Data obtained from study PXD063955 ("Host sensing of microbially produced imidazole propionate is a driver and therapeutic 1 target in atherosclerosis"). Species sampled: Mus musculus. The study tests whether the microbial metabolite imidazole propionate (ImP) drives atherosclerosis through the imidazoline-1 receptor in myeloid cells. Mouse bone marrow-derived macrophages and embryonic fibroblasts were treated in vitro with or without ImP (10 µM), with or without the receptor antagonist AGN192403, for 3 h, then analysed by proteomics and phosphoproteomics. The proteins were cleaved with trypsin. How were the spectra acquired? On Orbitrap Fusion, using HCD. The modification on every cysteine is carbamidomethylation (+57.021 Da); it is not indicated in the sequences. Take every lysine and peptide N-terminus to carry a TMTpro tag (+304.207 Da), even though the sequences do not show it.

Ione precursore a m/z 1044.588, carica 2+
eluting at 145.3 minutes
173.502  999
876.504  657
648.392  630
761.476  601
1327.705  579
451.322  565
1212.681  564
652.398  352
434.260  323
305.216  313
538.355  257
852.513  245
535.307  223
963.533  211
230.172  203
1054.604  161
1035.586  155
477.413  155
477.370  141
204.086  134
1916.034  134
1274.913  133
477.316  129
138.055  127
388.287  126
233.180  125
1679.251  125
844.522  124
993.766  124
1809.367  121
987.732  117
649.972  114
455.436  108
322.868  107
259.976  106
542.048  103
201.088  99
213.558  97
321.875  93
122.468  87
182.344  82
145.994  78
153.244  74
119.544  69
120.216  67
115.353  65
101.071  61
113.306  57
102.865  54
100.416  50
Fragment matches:
451.322: y1
538.355: y2
652.398: y3
852.513: y5
1054.604: y7
1212.681: y9
1327.705: y10
434.260: b1
535.307: b2
648.392: b3
761.476: b4
876.504: b5
963.533: b6
1035.586: p-18^2
305.216: tag ion
Sequence: ETLLN(deam)SATTSLNSK, 0.99
Chemical formula: C77[13C]14H156N18[15N]4O32
Monoisotopic mass: 2087.1607 Da
Matched intensity: 56%
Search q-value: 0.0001
Order not fixed by the main ion series: S10-L11